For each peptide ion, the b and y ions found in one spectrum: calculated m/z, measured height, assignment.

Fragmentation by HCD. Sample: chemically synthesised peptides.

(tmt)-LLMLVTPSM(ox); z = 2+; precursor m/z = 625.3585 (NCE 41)
-----
- (166.053, 34) (y1)
- (253.085, 46) (y2)
- (343.254, 31) (b1)
- (350.138, 36) (y3)
- (451.186, 4) (y4)
- (456.338, 53) (b2)
- (587.379, 100) (b3)
- (700.463, 83) (b4)
- (799.531, 31) (b5)
- (900.579, 6) (b6)
-----

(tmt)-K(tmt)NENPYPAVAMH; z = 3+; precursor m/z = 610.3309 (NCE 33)
-----
- (156.077, 100) (y1)
- (287.117, 14) (y2)
- (294.218, 1) (b1^2)
- (351.239, 1) (b2^2)
- (358.154, 6) (y3)
- (415.760, 7) (b3^2)
- (457.223, 2) (y4)
- (472.782, 33) (b4^2)
- (521.308, 18) (b5^2)
- (528.260, 1) (y5)
- (587.428, 1) (b1)
- (602.840, 65) (b6^2)
- (625.313, 5) (y6)
- (651.366, 6) (b7^2)
- (686.885, 50) (b8^2)
- (736.419, 23) (b9^2)
- (771.938, 22) (b10^2)
- (830.514, 2) (b3)
- (837.458, 5) (b11^2)
- (885.429, 1) (y8)
- (944.557, 6) (b4)
- (1204.673, 5) (b6)
-----

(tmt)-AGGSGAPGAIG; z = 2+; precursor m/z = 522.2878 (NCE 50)
-----
- (189.123, 11) (y2)
- (301.207, 16) (b1)
- (358.229, 9) (b2)
- (414.235, 2) (y5)
- (415.250, 12) (b3)
- (502.282, 30) (b4)
- (542.293, 1) (y7)
- (559.304, 100) (b5)
- (629.325, 2) (y8)
- (630.341, 79) (b6)
- (727.394, 4) (b7)
- (784.415, 18) (b8)
-----